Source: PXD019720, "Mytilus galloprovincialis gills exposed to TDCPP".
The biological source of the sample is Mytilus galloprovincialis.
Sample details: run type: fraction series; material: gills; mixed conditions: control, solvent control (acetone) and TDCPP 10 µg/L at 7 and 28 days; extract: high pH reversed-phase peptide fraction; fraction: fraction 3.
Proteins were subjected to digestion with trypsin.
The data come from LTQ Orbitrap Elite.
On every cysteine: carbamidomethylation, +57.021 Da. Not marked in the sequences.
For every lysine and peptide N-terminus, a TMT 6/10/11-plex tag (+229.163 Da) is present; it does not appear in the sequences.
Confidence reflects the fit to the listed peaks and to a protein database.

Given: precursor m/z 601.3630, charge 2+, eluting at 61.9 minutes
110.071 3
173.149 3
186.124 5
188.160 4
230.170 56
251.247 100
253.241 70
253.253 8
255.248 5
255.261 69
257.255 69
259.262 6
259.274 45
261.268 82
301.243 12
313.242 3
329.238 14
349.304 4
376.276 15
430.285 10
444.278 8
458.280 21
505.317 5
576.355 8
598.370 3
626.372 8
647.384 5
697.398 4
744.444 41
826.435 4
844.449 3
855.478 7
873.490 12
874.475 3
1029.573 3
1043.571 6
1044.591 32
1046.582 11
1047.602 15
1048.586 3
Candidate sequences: {"VEPAAEK": "99%"}
Chemical formula: C48[13C]8H94N10[15N]2O16 | Theoretical neutral mass: 1200.7120 Da | Matched intensity: 28% | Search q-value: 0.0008 | Protein: AP-1 complex subunit beta-1 (MGAL_10B027472, A0A8B6DB68) | Position in protein: 385-391 | Observed mass: 1200.711 Da | Residues whose order the peaks leave open: none
Identified fragments:
  376.276 y1+
  505.317 y2+
  576.355 y3+
  647.384 y4+
  744.444 y5+
  873.490 y6+
  329.238 b1+
  458.280 b2+
  626.372 b4+
  697.398 b5+
  855.478 y6-H2O+
  301.243 a1+
  430.285 a2+
  230.170 tag ion